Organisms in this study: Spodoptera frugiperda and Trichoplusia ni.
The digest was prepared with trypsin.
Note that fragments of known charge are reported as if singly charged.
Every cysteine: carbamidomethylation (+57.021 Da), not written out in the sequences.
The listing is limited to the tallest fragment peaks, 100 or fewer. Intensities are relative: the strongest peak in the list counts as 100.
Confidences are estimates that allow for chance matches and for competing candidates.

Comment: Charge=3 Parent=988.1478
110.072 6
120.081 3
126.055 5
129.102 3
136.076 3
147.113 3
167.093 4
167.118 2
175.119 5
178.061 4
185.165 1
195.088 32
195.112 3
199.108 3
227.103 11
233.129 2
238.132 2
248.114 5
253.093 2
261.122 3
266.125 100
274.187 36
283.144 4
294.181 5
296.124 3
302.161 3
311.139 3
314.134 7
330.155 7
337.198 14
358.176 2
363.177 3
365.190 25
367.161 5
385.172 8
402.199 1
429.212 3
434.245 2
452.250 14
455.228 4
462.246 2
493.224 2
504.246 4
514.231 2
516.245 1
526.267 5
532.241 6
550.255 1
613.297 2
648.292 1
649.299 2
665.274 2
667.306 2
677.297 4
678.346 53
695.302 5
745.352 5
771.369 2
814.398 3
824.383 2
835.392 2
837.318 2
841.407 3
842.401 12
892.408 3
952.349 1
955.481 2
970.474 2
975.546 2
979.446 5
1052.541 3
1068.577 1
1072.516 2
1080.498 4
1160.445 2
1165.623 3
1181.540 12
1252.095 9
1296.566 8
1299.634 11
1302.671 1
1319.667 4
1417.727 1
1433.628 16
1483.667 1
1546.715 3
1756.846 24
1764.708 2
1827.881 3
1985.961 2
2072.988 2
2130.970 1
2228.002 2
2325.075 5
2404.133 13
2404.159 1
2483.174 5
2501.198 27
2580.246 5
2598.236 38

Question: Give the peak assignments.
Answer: y1+ = 175.119 | y2+ = 274.187 | y3++ = 195.112 | y9+ = 835.392 | y10+ = 892.408 | y11+ = 979.446 | y12+ = 1080.498 | y13+ = 1181.540 | y14+ = 1296.566 | y15+ = 1433.628 | y16+ = 1546.715 | y18+ = 1756.846 | y19+ = 1827.881 | y21+ = 1985.961 | y22+ = 2072.988 | y23++ = 1072.516 | y25+ = 2404.133 | y26+ = 2501.198 | y27+ = 2598.236 | y27++ = 1299.634 | b2+ = 195.088 | b3+ = 266.125 | b4+ = 365.190 | b5+ = 462.246 | y4-NH3+ = 429.212 | y5-NH3+ = 516.245 | y7-H2O++ = 330.155 | y12-NH3++ = 532.241 | y26-H2O+ = 2483.174 | y27-H2O+ = 2580.246 | b3-H2O+ = 248.114 | a2+ = 167.093 | a3+ = 238.132 | a4+ = 337.198 | PY-CO internal = 233.129 | HD internal = 253.093 | PY internal = 261.122 | VPP internal = 294.181 | PPY internal = 358.176 | PPPY internal = 455.228 | PPPYA internal = 526.267 | PPPYAS internal = 613.297 | imm. H = 110.072 | imm. Y = 136.076

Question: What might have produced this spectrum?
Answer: GHAVPPPYASSAAPLIHDTTSGGTSGSGDVR (near certain, 99%)